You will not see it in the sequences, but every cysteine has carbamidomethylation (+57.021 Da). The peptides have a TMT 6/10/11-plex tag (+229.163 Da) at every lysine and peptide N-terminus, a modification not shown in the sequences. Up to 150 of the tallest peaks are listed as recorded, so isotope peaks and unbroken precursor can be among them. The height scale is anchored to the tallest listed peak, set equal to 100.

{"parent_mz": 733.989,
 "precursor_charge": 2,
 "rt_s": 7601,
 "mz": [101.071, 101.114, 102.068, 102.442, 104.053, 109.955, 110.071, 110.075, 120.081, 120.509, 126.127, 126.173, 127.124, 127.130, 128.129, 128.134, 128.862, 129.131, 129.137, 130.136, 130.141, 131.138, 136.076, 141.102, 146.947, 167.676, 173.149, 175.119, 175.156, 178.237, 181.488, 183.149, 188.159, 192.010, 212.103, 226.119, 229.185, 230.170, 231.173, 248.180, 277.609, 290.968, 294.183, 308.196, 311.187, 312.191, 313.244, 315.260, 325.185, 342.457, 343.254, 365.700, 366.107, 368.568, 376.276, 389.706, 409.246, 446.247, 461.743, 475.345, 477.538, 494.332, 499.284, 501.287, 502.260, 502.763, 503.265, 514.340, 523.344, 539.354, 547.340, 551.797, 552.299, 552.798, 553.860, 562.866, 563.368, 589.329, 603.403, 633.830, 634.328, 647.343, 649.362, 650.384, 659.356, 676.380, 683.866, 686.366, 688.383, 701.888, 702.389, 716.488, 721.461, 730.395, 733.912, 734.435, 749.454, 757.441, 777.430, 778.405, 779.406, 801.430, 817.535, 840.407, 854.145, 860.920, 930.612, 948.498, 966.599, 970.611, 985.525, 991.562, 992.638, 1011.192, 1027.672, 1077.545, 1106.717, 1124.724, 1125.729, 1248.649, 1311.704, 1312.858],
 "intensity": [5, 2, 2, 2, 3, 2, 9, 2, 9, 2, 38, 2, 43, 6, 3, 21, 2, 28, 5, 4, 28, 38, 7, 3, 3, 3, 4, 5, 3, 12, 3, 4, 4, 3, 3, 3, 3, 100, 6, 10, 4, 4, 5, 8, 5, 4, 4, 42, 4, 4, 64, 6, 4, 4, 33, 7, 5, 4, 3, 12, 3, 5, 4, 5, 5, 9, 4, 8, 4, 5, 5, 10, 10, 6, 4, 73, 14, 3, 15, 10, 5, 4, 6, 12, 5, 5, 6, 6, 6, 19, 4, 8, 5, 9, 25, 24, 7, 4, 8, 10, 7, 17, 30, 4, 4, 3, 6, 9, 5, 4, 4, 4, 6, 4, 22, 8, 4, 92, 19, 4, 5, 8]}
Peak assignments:
- y(1) +K, 376.276
- y(2) +V, 475.345
- y(3) +Q, 603.403
- y(4) +L, 716.488
- y(5) +T, 817.535
- y(6) +I, 930.612
- y(7) +P, 1027.672
- y(7)^2, 514.340
- y(8) +P, 1124.724
- y(8)^2, 562.866
- b(1) +L, 343.254
- b(7), 992.638
- y(8)-18, 1106.717
- y(8)-18^2, 553.860
- a(1), 315.260
- int. PIT-18, 294.183
- int. PPI, 308.196
- int. PIT, 312.191
- int. PPIT, 409.246
- int. PPITLQ, 650.384
- imm. Q, 101.071
- whole tag, 230.170
- reporter ion, 126.127
- reporter ion, 127.124
- reporter ion, 127.130
- reporter ion, 128.129
- reporter ion, 128.134
- reporter ion, 129.131
- reporter ion, 129.137
- reporter ion, 130.136
- reporter ion, 130.141
- reporter ion, 131.138
- whole tag isotope, 231.173
- y(8)^2 isotope, 563.368
- y(8) isotope, 1125.729
Call: LPPITLQVK
Conf.: confident
Chemical formula: C64[13C]8H125N13[15N]2O16
Calculated monoisotopic mass: 1465.9638 Da
Share of listed intensity explained: 62%
Backbone bonds with an ion: 8 of 8
Species: Felis catus
Order not fixed by the main ion series: none

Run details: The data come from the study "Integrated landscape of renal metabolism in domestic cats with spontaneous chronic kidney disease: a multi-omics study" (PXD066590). The sample material stems from Felis catus. Sample details: material: kidney medulla. Digest: trypsin. Recorded on Orbitrap Fusion Lumos.